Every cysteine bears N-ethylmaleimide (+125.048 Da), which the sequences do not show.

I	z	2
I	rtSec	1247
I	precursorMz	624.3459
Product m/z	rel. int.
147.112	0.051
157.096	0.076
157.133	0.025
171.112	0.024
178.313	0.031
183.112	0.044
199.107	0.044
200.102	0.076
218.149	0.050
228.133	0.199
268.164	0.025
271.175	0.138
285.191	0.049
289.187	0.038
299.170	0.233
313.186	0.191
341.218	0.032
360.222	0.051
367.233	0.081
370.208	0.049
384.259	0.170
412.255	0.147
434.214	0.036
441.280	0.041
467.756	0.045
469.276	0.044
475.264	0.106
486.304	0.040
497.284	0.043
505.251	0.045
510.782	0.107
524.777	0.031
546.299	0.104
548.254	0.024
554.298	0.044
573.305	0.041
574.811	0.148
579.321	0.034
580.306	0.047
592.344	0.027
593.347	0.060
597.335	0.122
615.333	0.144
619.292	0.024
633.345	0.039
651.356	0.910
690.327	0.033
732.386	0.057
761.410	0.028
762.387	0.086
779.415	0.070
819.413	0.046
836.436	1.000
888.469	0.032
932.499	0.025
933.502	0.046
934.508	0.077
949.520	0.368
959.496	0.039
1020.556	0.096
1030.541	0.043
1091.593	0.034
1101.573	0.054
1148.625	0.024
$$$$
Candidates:
1) VGAALGQPGHAAAK, near certain, 99%
Calculated monoisotopic mass: 1246.6782 Da; Precursor mass error: -0.8 ppm; Intensity explained: 86%; Backbone bonds with an ion: 13 of 13; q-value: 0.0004; Source protein: HECT-type E3 ubiquitin transferase (FGENESH: predicted gene_6.181, A0A0K3CEP6); Position in protein: 2929-2942; Organism: Rhodotorula toruloides
What each peak is: 147.11 = y1+, 157.10 = b2+, 171.11 = int. LG, 200.10 = int. GAA, 218.15 = y2+, 228.13 = b3+, 271.18 = y3-H2O+, 289.19 = y3+, 299.17 = b4+, 313.19 = int. GAAL, 360.22 = y4+, 370.21 = int. ALGQ, 384.26 = a5+, 412.26 = b5+, 434.21 = int. PGHAA, 441.28 = a6+, 469.28 = b6+, 475.26 = y10++, 497.28 = y5+, 505.25 = int. PGHAAA, 510.78 = y11++, 546.30 = y12++, 554.30 = y6+, 574.81 = y13++, 579.32 = b7-H2O+, 580.31 = b7-NH3+, 597.34 = b7+, 615.33 = precursor-H2O++, 651.36 = y7+, 762.39 = y8-NH3+, 779.42 = y8+, 819.41 = y9-NH3+, 836.44 = y9+, 888.47 = b10+, 932.50 = y10-NH3+, 949.52 = y10+, 959.50 = b11+, 1020.56 = y11+, 1030.54 = b12+, 1091.59 = y12+, 1101.57 = b13+, 1148.63 = y13+

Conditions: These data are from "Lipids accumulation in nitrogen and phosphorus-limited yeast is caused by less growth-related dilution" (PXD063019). Species listed for the study: Yarrowia lipolytica and Rhodotorula toruloides. Experimental condition: strain: IFO0880; material: cells; method: label-free data-dependent acquisition, Orbitrap Fusion Lumos. The sample was digested using trypsin. Fragmentation by HCD.